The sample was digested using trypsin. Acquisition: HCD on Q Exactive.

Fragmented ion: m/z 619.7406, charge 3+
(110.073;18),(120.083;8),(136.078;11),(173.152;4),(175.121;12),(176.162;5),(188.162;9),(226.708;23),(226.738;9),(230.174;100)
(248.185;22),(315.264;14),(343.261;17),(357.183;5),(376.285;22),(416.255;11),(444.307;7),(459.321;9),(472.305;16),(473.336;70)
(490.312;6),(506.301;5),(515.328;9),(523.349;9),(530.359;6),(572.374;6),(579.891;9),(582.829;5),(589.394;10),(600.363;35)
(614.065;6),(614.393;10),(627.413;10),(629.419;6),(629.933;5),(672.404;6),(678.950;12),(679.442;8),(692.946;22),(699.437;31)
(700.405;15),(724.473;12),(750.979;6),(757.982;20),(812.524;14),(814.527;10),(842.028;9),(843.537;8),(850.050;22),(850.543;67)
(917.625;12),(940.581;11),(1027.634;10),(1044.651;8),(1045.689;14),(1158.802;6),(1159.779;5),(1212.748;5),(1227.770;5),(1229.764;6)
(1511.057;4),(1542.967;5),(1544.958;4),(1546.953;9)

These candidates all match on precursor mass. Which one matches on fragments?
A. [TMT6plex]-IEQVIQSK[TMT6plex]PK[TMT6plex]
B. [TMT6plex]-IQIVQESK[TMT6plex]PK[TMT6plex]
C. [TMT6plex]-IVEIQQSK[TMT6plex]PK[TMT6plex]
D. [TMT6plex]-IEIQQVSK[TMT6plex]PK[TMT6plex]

[TMT6plex]-IEQVIQSK[TMT6plex]PK[TMT6plex], candidate A. b and y ions matched to peaks: 18 for A, 9 for B, 12 for C and 10 for D.

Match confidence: almost certain, 99%
Interpreted peaks: 230.174 = whole tag | 315.264 = a1 | 343.261 = b1 | 357.183 = int(EQV) | 376.285 = y1 | 444.307 = a2 | 459.321 = y4++ | 472.305 = b2 | 473.336 = y2 | 523.349 = y5++ | 572.374 = a3 | 579.891 = y6++ | 600.363 = b3 | 614.065 = precursor-NH3+++ | 614.393 = precursor-NH3+++ 13C | 629.419 = y7++ | 692.946 = b8++ | 699.437 = b4 | 757.982 = y9++ | 812.524 = b5 | 917.625 = y4 | 940.581 = b6 | 1027.634 = b7 | 1045.689 = y5 | 1158.802 = y6